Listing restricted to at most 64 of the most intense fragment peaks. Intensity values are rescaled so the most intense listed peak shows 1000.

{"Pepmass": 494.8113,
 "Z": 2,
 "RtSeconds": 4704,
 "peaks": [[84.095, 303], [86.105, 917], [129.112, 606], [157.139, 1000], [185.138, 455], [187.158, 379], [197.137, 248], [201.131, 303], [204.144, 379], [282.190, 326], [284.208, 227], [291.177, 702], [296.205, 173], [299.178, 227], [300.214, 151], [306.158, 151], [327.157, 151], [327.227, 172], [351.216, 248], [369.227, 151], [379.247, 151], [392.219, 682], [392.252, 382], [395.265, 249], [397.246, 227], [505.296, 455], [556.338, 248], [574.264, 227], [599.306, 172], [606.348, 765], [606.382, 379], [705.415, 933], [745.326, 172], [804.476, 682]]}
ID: AIVVTITSGK (almost certain)
Modified residues: none
Theoretical neutral mass: 987.5964 Da
Precursor error: +11.7 ppm
Intensity explained: 27%
Backbone bonds with an ion: 5 of 9
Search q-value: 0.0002
Protein's organism: Helicobacter pylori
Residues the ladder does not order: A1-I2, T7-K10
Annotation: 392.219 [y4]; 505.296 [y5]; 606.348 [y6]; 705.415 [y7]; 804.476 [y8]

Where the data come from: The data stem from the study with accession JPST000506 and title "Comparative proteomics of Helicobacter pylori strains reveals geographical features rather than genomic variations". Conditions of this sample: organism: Helicobacter pylori. Proteolysis: trypsin.